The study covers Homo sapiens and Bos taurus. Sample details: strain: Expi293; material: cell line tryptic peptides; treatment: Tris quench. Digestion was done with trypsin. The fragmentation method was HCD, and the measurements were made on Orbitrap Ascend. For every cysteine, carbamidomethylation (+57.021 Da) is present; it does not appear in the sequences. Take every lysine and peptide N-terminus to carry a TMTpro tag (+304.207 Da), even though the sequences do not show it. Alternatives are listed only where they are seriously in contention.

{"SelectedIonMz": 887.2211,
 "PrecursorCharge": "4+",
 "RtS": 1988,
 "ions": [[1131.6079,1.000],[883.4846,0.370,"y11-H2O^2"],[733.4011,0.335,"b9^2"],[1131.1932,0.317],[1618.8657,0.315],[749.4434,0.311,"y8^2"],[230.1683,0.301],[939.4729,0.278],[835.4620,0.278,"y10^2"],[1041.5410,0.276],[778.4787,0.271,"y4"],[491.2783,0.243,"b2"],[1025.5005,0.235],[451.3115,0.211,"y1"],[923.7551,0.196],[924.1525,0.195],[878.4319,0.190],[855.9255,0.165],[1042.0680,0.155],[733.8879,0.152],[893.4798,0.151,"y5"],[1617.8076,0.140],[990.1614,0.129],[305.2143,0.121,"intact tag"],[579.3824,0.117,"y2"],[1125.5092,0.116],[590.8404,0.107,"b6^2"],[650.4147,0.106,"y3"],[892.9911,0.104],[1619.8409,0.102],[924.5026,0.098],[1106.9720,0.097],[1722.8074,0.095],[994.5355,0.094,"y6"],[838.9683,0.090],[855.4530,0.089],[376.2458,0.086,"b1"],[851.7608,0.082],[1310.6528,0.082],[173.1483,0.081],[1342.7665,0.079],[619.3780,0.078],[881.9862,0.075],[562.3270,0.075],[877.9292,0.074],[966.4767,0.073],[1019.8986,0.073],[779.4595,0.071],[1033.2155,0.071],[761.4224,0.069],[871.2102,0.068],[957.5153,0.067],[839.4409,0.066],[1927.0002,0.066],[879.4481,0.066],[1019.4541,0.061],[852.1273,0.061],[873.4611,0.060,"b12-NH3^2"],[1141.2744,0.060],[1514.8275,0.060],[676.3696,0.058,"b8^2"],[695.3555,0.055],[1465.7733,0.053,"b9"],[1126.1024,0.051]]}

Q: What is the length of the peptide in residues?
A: A total of 23 residues.

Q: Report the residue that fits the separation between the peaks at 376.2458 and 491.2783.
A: A residue mass of 115.0269, that of aspartate (D), matches the observed gap of 115.0325.

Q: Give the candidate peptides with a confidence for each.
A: ADAGKEGNNPAENGDAKTDQAQK
Estimated probability: 0.99
Close rivals: none

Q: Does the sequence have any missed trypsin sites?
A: 2 (after K5 and K17).